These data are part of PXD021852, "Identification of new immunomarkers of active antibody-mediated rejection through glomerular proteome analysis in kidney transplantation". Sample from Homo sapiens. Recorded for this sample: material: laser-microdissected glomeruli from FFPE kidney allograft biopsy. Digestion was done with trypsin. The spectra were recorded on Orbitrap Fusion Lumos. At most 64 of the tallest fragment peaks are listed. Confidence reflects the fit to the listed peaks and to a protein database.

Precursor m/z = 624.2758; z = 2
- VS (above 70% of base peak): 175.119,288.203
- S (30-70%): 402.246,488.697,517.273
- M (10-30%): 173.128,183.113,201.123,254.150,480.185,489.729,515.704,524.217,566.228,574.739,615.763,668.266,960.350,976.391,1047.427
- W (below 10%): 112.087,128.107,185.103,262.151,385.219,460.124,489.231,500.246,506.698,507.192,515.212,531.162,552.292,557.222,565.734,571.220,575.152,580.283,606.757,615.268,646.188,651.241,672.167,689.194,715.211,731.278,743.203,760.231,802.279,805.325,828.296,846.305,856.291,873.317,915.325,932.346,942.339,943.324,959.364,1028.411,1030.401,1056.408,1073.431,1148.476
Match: VTAGNHC[+47.9847]DNLR (confidence 0.90)
Chemical formula: C47H78N18O20S; Error: +0.8 ppm; Backbone bonds with an ion: 9 of 10; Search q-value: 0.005; From protein: Keratin, type II cuticular Hb2 (KRT82, Q9NSB4); Residues: 320-330; Neutral mass: 1246.537 Da; Residues whose order the peaks leave open: G4-N5
Annotated peaks: Imm-R-NH3 (112.087), a2 (173.128), y1 (175.119), b2-H2O (183.113), b2 (201.123), b3-H2O (254.150), y2 (288.203), y3-NH3 (385.219), y3 (402.246), int GNHC[+47.9847] (460.124), y8-NH3 2+ (480.185), y8 2+ (488.697), y4-NH3 (500.246), y9-H2O 2+ (515.212), y9-NH3 2+ (515.704), y4 (517.273), y9 2+ (524.217), a6 (552.292), y10-H2O 2+ (565.734), y10-NH3 2+ (566.228), y10 2+ (574.739), b6 (580.283), p-H2O 2+ (615.268), p-NH3 2+ (615.763), y5-NH3 (651.241), y5 (668.266), b7 (731.278), y6 (805.325), b8-H2O (828.296), b8 (846.305), a9 (932.346), b9-H2O (942.339), b9-NH3 (943.324), y8-NH3 (959.364), b9 (960.350), y8 (976.391), y9-NH3 (1030.401), y9 (1047.427), b10-NH3 (1056.408), b10 (1073.431), y10 (1148.476)